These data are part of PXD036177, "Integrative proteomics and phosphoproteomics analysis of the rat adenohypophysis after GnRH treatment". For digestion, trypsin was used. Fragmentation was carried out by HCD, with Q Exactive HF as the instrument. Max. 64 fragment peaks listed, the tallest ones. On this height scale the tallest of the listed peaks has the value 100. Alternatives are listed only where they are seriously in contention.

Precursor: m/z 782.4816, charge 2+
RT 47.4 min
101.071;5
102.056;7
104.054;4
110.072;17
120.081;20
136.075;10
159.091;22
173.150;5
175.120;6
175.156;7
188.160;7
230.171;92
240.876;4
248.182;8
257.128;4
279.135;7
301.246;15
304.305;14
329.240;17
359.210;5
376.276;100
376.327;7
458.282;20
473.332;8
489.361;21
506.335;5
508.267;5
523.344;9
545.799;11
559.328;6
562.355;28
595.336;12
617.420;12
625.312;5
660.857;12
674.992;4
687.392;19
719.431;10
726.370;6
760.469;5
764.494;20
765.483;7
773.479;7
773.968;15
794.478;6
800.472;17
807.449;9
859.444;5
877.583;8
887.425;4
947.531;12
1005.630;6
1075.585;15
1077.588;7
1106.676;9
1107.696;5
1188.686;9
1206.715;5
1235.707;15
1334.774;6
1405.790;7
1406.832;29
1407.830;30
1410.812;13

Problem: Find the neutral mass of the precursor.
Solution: Using (m/z − 1.00728) × 2, the mass is 1562.949 Da.

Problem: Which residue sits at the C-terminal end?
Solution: Lysine, K.

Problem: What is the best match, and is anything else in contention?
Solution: [+229.1629]-VETQLFQLK[+229.1629] [very high]

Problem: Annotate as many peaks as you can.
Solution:
* 101.071 = Imm-Q
* 102.056 = Imm-E
* 120.081 = Imm-F
* 230.171 = whole tag
* 301.246 = a1+
* 329.240 = b1+
* 376.276 = y1+
* 458.282 = b2+
* 489.361 = y2+
* 559.328 = b3+
* 617.420 = y3+
* 687.392 = b4+
* 764.494 = y4+
* 773.479 = precursor-H2O++
* 773.968 = precursor-NH3++
* 800.472 = b5+
* 877.583 = y5+
* 947.531 = b6+
* 1005.630 = y6+
* 1075.585 = b7+
* 1106.676 = y7+
* 1188.686 = b8+
* 1235.707 = y8+

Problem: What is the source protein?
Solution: GRIP and coiled-coil domain-containing protein 2 (Gcc2, D3ZZL9), residues 1459 to 1467.

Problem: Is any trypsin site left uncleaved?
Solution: None.

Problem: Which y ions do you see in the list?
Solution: y1, y2, y3, y4, y5, y6, y7 and y8.

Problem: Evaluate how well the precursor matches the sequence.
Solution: Calculated m/z 782.4792 implies an error of +3.1 ppm.